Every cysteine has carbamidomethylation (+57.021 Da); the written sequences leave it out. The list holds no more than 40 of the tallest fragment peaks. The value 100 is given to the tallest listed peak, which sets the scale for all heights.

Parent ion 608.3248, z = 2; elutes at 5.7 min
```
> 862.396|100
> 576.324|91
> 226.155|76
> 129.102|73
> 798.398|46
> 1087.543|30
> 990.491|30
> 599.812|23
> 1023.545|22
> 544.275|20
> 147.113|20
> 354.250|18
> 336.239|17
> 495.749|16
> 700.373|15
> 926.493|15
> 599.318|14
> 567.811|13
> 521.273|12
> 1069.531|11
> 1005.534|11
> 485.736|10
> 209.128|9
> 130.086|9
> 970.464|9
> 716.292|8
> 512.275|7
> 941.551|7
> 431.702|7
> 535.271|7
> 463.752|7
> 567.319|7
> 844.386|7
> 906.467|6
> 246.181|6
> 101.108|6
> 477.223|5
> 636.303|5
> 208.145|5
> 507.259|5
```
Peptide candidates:
* KPKPEEM(ox)NVK 0.99
Modifications: oxidation on M7
Elemental formula: C52H90N14O17S
Calculated monoisotopic mass: 1214.6329 Da
Precursor mass error: +1.8 ppm
Cleavages seen: 7 of 9
Species: Homo sapiens
Peptide ends: one end was not made by the enzyme
Residues the ladder does not order: P4-E5, M7-N8
What each peak is: 101.11 a1, 129.10 y1-H2O, 130.09 y1-NH3, 147.11 y1, 208.15 b2-H2O, 209.13 b2-NH3, 226.16 b2, 246.18 y2, 336.24 b3-H2O, 354.25 b3, 431.70 y7++, 463.75 y8-CH4SO++, 477.22 b8-NH3++, 485.74 b8++, 495.75 y8++, 507.26 y4, 512.28 y9-CH4SO++, 535.27 b9++, 544.28 y9++, 576.32 precursor-CH4SO++, 599.32 precursor-H2O++, 599.81 precursor-NH3++, 636.30 y5, 716.29 PEEM(ox)NV internal, 798.40 y7-CH4SO, 844.39 y7-H2O, 862.40 y7, 906.47 b8-CH4SO, 926.49 y8-CH4SO, 970.46 b8, 990.49 y8, 1005.53 b9-CH4SO, 1023.55 y9-CH4SO, 1069.53 b9, 1087.54 y9

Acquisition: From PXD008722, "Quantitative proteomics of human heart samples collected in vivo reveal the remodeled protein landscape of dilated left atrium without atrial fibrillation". Derived from Homo sapiens. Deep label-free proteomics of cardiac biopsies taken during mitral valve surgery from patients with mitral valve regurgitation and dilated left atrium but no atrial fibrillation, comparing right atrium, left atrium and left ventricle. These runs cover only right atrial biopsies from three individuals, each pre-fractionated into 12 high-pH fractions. The sample: material: right atrium biopsy; clinical group: mitral valve regurgitation; fraction: 1. The peptides come from proteins digested with trypsin. The mass spectrometer used was Q Exactive, with HCD as the fragmentation method.